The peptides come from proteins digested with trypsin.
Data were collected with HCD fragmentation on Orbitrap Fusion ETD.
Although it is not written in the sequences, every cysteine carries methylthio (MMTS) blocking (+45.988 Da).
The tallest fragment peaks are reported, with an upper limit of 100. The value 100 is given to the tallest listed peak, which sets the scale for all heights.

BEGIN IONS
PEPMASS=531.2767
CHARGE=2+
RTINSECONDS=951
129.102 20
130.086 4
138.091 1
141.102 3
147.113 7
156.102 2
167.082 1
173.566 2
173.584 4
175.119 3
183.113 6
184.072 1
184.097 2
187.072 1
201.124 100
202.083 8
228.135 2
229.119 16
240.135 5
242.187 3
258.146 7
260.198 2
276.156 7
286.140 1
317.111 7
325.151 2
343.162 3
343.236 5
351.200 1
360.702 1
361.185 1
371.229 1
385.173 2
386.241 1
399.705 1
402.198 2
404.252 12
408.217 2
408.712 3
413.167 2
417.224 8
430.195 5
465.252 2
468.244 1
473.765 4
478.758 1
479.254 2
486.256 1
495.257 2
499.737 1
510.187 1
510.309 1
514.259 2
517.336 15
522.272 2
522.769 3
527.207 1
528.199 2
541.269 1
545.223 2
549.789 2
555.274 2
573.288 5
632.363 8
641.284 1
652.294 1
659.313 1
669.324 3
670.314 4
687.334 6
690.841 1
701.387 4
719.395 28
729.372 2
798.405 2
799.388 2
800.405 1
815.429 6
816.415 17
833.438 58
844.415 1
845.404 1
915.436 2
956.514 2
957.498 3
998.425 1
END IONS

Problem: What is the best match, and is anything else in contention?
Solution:
#1 DLNSDIKEK, near certain, 99%

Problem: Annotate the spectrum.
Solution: 147.113 (y1+), 276.156 (y2+), 404.252 (y3+), 517.336 (y4+), 632.363 (y5+), 719.395 (y6+), 833.438 (y7+), 417.224 (y7++), 473.765 (y8++), 229.119 (b2+), 343.162 (b3+), 430.195 (b4+), 545.223 (b5+), 915.436 (b8+), 129.102 (y1-H2O+), 130.086 (y1-NH3+), 258.146 (y2-H2O+), 386.241 (y3-H2O+), 701.387 (y6-H2O+), 351.200 (y6-H2O++), 815.429 (y7-H2O+), 816.415 (y7-NH3+), 408.217 (y7-H2O++), 408.712 (y7-NH3++), 465.252 (y8-NH3++), 325.151 (b3-H2O+), 413.167 (b4-NH3+), 527.207 (b5-H2O+), 528.199 (b5-NH3+), 641.284 (b6-NH3+), 201.124 (a2+), 402.198 (a4+), 522.272 (parent-H2O++), 522.769 (parent-NH3++), 184.072 (int(NS-H2O)), 202.083 (int(NS)), 228.135 (int(LN)), 242.187 (int(IK)), 317.111 (int(NSD)), 371.229 (int(IKE)), 486.256 (int(DIKE))

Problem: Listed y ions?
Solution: y1, y2, y3, y4, y5, y6, y7 and y8.

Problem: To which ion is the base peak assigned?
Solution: What appears at m/z 201.124 is a2+, namely the first 2 residues (DL), charge 1+, minus CO.

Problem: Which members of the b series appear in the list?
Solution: b2, b3, b4, b5 and b8.

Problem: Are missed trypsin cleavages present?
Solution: The count is 1, after K7.